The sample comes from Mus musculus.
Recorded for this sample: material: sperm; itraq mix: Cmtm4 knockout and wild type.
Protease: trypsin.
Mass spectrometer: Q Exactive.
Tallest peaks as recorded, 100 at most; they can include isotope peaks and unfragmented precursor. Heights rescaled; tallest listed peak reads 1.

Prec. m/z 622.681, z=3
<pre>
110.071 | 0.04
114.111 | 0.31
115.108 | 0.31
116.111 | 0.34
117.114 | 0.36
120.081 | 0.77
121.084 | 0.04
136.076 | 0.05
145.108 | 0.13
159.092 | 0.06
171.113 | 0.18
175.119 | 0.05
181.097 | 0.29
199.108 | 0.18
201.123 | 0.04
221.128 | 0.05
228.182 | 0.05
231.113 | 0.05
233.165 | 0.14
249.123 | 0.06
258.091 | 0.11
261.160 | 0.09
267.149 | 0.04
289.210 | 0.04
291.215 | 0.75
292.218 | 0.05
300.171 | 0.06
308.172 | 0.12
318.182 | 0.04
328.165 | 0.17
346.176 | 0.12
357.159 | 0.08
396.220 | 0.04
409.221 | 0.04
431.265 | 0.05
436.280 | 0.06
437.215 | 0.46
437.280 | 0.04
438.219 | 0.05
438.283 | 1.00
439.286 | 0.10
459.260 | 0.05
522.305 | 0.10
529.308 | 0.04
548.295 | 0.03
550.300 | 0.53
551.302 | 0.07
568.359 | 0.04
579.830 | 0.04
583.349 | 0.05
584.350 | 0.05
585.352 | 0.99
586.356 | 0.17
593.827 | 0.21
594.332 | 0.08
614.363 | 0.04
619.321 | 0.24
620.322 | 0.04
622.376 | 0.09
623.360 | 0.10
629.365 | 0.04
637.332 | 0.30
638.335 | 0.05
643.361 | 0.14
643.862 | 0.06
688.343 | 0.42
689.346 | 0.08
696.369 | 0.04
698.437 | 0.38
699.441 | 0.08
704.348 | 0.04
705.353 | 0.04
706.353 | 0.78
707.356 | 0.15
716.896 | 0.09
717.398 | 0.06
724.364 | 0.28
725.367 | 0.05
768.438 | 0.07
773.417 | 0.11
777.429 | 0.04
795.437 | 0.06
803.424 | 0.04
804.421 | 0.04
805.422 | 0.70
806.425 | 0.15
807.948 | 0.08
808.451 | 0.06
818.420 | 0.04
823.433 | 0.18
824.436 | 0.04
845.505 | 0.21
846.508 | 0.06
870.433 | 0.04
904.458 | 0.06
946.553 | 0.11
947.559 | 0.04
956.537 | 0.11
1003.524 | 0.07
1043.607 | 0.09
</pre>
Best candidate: [iTRAQ4plex]-YEISSVPTFLFFK[iTRAQ4plex]
Probability correct: 99%
PTMs: an iTRAQ 4-plex tag on the N-terminus and an iTRAQ 4-plex tag on K13
Formula: C87[13C]6H136N16[15N]2O22
Monoisotopic mass: 1865.0219 Da
Intensity explained: 79%
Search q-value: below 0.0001
Protein match: Glutaredoxin-3 (Glrx3, Q9CQM9)
Location: 82-94
Neutral mass: 1865.021 Da
Stretches of unproven order: none
What each peak is: 114.111: reporter ion, 115.108: reporter ion, 116.111: reporter ion, 117.114: reporter ion, 120.081: Imm-F, 121.084: Imm-F isotope, 136.076: Imm-Y, 145.108: tag ion, 171.113: internal-PT-CO, 181.097: internal-PT-H2O, 199.108: internal-PT, 201.123: internal-IS, 221.128: internal-TF-CO, 231.113: internal-TF-H2O, 233.165: internal-FL-CO, 249.123: internal-TF, 261.160: internal-FL, 291.215: y1, 292.218: y1 isotope, 308.172: b1, 328.165: internal-PTF-H2O, 346.176: internal-PTF, 409.221: a2, 437.215: b2, 438.219: b2 isotope, 438.283: y2, 439.286: y2 isotope, 459.260: internal-PTFL, 522.305: y7++, 550.300: b3, 551.302: b3 isotope, 585.352: y3, 586.356: y3 isotope, 619.321: b4-H2O, 620.322: b4-H2O isotope, 637.332: b4, 638.335: b4 isotope, 696.369: a5, 698.437: y4, 699.441: y4 isotope, 706.353: b5-H2O, 707.356: b5-H2O isotope, 724.364: b5, 725.367: b5 isotope, 795.437: a6, 805.422: b6-H2O, 806.425: b6-H2O isotope, 823.433: b6, 824.436: b6 isotope, 845.505: y5, 846.508: y5 isotope, 946.553: y6, 947.559: y6 isotope, 1003.524: b8-H2O, 1043.607: y7